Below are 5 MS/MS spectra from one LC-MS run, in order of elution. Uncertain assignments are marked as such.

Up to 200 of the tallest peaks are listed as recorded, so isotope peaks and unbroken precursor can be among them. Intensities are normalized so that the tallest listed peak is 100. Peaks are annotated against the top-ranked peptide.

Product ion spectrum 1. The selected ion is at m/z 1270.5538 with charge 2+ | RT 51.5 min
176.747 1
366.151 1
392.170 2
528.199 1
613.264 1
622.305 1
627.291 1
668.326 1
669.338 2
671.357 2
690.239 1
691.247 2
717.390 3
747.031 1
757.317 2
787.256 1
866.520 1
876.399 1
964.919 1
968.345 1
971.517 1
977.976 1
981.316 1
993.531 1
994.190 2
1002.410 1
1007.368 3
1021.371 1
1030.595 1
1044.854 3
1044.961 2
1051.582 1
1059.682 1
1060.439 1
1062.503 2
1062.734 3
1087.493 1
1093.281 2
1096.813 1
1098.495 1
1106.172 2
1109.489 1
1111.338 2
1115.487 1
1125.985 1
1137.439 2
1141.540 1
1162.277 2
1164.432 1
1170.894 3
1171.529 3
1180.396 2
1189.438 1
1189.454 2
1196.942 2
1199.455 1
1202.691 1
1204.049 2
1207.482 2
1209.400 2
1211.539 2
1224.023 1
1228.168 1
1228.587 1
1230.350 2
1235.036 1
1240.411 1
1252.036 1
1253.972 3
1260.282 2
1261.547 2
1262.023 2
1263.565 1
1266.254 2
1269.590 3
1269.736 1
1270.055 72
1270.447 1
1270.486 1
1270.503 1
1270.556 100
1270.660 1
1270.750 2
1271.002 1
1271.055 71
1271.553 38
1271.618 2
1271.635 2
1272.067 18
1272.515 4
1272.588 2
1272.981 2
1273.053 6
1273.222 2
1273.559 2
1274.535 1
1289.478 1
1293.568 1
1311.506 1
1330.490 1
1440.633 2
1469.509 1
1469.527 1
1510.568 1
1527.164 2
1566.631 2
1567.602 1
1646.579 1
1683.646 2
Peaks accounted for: no assignments
Peptide matches: no reliable match

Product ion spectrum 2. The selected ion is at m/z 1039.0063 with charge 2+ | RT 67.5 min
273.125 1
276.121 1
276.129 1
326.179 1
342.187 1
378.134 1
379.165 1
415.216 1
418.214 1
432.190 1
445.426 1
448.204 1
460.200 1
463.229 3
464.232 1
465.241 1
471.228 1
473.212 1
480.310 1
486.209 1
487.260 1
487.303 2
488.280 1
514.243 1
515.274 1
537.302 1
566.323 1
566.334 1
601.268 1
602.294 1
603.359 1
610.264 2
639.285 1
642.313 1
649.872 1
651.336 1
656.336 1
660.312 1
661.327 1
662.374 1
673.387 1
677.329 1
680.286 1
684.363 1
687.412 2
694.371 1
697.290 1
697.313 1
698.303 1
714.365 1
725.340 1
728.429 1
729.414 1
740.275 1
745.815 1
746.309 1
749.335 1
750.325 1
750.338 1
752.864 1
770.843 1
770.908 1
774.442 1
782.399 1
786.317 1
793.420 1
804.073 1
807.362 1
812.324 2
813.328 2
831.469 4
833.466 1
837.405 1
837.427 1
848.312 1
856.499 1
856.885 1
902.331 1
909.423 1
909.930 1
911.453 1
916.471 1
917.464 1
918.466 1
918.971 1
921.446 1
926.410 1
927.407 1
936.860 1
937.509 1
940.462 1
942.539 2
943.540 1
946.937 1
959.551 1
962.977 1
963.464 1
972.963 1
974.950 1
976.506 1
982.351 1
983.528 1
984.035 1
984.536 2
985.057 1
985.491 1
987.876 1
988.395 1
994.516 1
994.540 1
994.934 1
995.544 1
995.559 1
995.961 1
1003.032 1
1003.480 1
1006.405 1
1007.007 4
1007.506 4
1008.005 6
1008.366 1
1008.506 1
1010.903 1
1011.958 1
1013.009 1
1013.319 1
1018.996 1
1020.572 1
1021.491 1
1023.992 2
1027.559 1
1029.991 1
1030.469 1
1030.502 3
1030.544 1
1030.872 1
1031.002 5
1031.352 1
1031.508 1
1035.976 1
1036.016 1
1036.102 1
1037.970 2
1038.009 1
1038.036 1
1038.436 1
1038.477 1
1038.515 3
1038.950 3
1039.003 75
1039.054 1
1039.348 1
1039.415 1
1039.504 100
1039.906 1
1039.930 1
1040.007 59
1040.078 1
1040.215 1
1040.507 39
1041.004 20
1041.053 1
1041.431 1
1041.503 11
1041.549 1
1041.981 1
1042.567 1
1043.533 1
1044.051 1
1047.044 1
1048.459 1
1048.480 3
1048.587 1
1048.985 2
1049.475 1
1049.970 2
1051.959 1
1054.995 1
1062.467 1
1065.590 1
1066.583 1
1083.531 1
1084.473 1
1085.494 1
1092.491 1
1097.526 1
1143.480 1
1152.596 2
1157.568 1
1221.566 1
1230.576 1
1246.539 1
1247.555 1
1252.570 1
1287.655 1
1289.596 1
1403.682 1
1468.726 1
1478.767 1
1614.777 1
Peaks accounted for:
| m/z | ion |
|---|---|
| 487.303 | y4 |
| 687.412 | y6 +SI |
| 774.442 | y7 +S |
| 831.469 | y8 +G |
| 994.540 | y9 +Y |
| 1152.596 | y11 +SA |
| 610.264 | b5 |
| 697.290 | b6 +S |
| 812.324 | b7 +D |
| 1246.539 | b11 |
| 976.506 | y9-H2O |
| 1029.991 | p-H2O^2 |
| 1030.502 | p-NH3^2 |
| 1039.003 | p^2 |
| 995.544 | y9 isotope |
| 1031.002 | p-NH3^2 isotope |
| 1031.508 | p-NH3^2 2nd isotope |
Peptide matches:
  [Formyl]-HEALMSDLSAYGSSIQALR - weak, 55%
  other - weak, 45%

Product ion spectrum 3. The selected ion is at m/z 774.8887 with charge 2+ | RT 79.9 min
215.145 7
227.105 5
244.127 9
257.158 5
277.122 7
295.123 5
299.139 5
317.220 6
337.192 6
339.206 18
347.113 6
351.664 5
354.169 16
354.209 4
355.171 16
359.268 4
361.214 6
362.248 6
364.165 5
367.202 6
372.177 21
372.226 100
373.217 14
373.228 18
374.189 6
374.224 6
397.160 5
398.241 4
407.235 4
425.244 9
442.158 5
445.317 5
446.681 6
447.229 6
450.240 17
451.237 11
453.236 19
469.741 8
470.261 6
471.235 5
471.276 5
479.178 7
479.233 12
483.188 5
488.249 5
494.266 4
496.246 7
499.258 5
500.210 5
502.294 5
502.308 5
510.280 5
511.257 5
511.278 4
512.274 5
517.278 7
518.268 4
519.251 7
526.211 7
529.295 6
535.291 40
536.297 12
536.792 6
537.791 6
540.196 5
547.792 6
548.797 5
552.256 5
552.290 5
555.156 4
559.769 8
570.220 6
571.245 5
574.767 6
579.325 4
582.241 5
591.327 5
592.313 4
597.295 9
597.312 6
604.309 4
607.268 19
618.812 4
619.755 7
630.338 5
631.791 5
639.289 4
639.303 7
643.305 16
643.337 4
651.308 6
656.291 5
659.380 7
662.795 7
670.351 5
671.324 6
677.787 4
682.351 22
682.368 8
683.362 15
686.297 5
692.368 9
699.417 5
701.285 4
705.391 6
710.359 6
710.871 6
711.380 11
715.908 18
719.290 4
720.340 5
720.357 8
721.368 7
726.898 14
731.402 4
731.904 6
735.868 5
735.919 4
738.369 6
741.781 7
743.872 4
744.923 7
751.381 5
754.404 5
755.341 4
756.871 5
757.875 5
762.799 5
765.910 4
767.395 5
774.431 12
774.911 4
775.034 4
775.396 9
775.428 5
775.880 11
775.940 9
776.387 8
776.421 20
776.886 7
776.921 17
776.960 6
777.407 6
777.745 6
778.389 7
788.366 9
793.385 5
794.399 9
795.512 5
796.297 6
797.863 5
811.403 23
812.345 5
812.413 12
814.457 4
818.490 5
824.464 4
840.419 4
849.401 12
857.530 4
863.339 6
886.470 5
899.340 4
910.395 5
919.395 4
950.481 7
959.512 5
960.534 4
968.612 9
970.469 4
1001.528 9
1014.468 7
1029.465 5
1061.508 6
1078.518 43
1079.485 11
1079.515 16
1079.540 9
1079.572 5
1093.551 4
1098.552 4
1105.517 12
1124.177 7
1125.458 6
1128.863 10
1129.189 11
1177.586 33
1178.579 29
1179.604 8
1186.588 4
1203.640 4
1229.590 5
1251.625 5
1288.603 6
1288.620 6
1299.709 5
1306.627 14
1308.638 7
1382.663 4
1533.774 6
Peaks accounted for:
| m/z | ion |
|---|---|
| 372.226 | y3 +PQK |
| 535.291 | y4 +Y |
| 682.351 | y5 +F |
| 811.403 | y6 +E |
| 1078.518 | y9 +N[Ammonia-loss]GI |
| 1177.586 | y10 +V |
| 1306.627 | y11 +E |
| 710.359 | y12^2 +L |
| 372.177 | b3 +ELE |
| 471.235 | b4 +V |
| 738.369 | b7 +N[Ammonia-loss]GI |
| 1014.468 | b9 +EF |
| 257.158 | y2-H2O |
| 517.278 | y4-H2O |
| 518.268 | y4-NH3 |
| 793.385 | y6-H2O |
| 1061.508 | y9-NH3 |
| 1288.620 | y11-H2O |
| 354.169 | b3-H2O |
| 453.236 | b4-H2O |
| 607.268 | b6-H2O |
| 720.357 | b7-H2O |
| 849.401 | b8-H2O |
| 373.228 | y3 isotope |
| 536.297 | y4 isotope |
| 812.413 | y6 isotope |
| 1079.515 | y9 isotope |
| 1178.579 | y10 isotope |
Peptide matches:
  ELEVN[Ammonia-loss]GIEFYPQK - moderate, 75%
  other - very weak, 25%

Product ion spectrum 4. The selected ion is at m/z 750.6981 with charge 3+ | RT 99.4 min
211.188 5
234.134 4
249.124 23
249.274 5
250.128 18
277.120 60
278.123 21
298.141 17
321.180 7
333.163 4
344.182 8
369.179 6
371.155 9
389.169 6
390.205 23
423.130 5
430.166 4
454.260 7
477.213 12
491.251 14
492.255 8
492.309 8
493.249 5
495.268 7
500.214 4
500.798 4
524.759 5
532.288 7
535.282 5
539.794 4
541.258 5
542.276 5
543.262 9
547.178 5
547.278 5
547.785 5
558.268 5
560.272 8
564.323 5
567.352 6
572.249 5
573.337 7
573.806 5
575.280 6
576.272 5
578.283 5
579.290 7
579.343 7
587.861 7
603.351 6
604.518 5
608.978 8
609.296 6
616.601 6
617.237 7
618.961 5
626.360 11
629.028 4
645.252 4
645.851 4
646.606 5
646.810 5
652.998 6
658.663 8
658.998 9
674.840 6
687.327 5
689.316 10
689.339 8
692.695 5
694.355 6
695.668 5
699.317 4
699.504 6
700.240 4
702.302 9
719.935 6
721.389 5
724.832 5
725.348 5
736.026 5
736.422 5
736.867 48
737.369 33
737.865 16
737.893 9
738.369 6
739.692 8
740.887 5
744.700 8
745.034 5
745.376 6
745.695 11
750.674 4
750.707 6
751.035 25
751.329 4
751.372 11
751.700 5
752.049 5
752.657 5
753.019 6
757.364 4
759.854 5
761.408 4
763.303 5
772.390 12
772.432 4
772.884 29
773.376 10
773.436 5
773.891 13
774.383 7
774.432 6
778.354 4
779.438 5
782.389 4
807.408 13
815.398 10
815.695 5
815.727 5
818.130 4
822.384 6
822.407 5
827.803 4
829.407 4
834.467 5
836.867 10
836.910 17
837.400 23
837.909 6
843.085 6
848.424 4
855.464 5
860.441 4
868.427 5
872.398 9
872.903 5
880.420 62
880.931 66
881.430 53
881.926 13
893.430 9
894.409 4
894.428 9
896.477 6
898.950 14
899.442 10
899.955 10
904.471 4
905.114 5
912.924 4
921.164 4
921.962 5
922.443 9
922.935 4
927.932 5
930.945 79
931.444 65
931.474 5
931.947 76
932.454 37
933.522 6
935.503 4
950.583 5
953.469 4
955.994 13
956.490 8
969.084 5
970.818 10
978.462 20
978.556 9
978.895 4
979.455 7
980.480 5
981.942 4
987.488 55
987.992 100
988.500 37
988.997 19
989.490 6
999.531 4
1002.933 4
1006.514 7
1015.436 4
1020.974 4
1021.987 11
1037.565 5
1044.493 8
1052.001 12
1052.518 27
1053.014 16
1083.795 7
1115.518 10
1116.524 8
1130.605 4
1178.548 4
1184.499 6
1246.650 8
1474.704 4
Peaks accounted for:
| m/z | ion |
|---|---|
| 321.180 | y3 +SSK |
| 702.302 | y6 +SM[Oxidation]F |
| 815.398 | y7 +L |
| 978.462 | y8 +Y |
| 1115.518 | y9 +H |
| 558.268 | y9^2 |
| 736.867 | y12^2 +PFL |
| 772.390 | y13^2 +A |
| 836.910 | y14^2 +E |
| 880.420 | y15^2 +S |
| 930.945 | y16^2 +T |
| 987.488 | y17^2 +I |
| 658.663 | y17^3 |
| 1052.001 | y18^2 +E |
| 277.120 | b2 +FE |
| 390.205 | b3 +I |
| 491.251 | b4 +T |
| 578.283 | b5 +S |
| 778.354 | b7 +EA |
| 848.424 | y15-CH4SO^2 |
| 898.950 | y16-CH4SO^2 |
| 922.443 | y16-NH3^2 |
| 560.272 | b5-H2O |
| 689.316 | b6-H2O |
| 249.124 | a2 |
| 744.700 | p-H2O^3 |
| 298.141 | int EAP |
| 344.182 | int EIT |
| 389.169 | int TSEA |
| 278.123 | b2 isotope |
| 492.255 | b4 isotope |
| 658.998 | y17^3 isotope |
| 737.369 | y12^2 isotope |
| 737.865 | y12^2 2nd isotope |
| 738.369 | y12^2 3rd isotope |
| 745.034 | p-H2O^3 isotope |
| 931.444 | y16^2 isotope |
| 931.947 | y16^2 2nd isotope |
| 932.454 | y16^2 3rd isotope |
| 987.992 | y17^2 isotope |
| 988.500 | y17^2 2nd isotope |
| 988.997 | y17^2 3rd isotope |
| 1116.524 | y9 isotope |
Peptide matches:
  FEITSEAPFLHYLSM[Oxidation]FSSK - very strong, 99%
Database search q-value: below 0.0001
From protein: Coronin-1A (CORO1A, P31146)
Protein's organism: Homo sapiens
Cleavage: one end was not made by the enzyme

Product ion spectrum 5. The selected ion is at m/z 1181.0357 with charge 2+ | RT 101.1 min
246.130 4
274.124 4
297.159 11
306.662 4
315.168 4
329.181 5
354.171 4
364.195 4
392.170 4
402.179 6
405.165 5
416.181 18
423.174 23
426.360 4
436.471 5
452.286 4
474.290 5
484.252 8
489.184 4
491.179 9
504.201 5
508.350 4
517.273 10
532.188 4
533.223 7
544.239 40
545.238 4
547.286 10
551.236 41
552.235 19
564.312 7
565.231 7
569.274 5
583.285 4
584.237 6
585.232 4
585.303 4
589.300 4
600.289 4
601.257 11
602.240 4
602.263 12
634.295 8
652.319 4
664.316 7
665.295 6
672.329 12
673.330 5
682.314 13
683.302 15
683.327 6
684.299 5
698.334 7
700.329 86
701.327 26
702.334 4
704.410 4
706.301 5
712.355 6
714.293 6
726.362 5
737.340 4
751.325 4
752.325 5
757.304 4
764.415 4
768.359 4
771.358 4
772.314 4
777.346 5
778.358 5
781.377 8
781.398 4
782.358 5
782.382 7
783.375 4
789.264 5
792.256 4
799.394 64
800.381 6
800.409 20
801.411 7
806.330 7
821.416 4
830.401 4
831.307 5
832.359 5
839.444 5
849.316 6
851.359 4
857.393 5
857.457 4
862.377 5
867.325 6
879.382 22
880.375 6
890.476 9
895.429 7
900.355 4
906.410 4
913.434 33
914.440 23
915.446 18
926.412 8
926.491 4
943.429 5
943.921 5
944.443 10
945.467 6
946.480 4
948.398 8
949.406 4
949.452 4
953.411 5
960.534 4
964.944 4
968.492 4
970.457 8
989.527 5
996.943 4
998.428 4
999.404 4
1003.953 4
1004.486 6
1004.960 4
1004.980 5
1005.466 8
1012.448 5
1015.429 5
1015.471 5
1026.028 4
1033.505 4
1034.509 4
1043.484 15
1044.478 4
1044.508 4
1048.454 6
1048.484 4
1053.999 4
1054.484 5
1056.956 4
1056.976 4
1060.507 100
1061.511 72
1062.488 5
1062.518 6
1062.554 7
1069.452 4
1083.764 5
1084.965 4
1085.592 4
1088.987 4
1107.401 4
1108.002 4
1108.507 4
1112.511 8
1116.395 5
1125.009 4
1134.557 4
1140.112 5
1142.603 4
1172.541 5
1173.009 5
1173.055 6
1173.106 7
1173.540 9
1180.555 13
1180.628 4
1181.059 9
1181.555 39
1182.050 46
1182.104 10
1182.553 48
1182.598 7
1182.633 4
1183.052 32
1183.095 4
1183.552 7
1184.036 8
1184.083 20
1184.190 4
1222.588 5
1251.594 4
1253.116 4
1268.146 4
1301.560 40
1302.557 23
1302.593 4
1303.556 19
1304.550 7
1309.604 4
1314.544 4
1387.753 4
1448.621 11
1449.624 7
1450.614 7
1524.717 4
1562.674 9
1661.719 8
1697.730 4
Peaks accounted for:
| m/z | ion |
|---|---|
| 423.174 | y3 +C[Propionamide]VM |
| 551.236 | y4 +Q |
| 664.316 | y5 +I |
| 926.412 | y7 +DF |
| 1301.560 | y10 +PYD |
| 1448.621 | y11 +F |
| 1562.674 | y12 +N |
| 1661.719 | y13 +V |
| 416.181 | b4 |
| 544.239 | b5 +Q |
| 601.257 | b6 +G |
| 700.329 | b7 +V |
| 799.394 | b8 +V |
| 913.434 | b9 +N |
| 1060.507 | b10 +F |
| 1697.730 | b15 |
| 405.165 | y3-H2O |
| 533.223 | y4-H2O |
| 584.237 | b6-NH3 |
| 682.314 | b7-H2O |
| 683.302 | b7-NH3 |
| 781.377 | b8-H2O |
| 782.358 | b8-NH3 |
| 895.429 | b9-H2O |
| 1043.484 | b10-NH3 |
| 1302.593 | b12-H2O |
| 672.329 | a7 |
| 1172.541 | p-NH3^2 |
| 274.124 | int C[Propionamide]V |
| 402.179 | int QC[Propionamide]V |
| 491.179 | int PYDD |
| 545.238 | b5 isotope |
| 552.235 | y4 isotope |
| 673.330 | a7 isotope |
| 701.327 | b7 isotope |
| 702.334 | b7 2nd isotope |
| 782.382 | b8-H2O isotope |
| 914.440 | b9 isotope |
| 915.446 | b9 2nd isotope |
| 1044.478 | b10-NH3 isotope |
| 1061.511 | b10 isotope |
| 1062.518 | b10 2nd isotope |
| 1302.557 | y10 isotope |
| 1303.556 | y10 2nd isotope |
| 1304.550 | y10 3rd isotope |
| 1449.624 | y11 isotope |
Peptide matches:
  DTAQQGVVNFPYDDFIQC[Propionamide]VM - very strong, 99%
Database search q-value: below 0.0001
From protein: Sorcin (SRI, P30626)
Protein's organism: Homo sapiens
Cleavage: one end was not made by the enzyme

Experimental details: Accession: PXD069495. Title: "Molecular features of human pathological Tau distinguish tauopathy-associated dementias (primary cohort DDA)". Biological source: Homo sapiens. The sample: material: cerebral cortex; clinical group: chronic traumatic encephalopathy; extract: sarkosyl-insoluble fraction. Proteolytic enzyme: trypsin. Analysis was carried out on timsTOF Pro.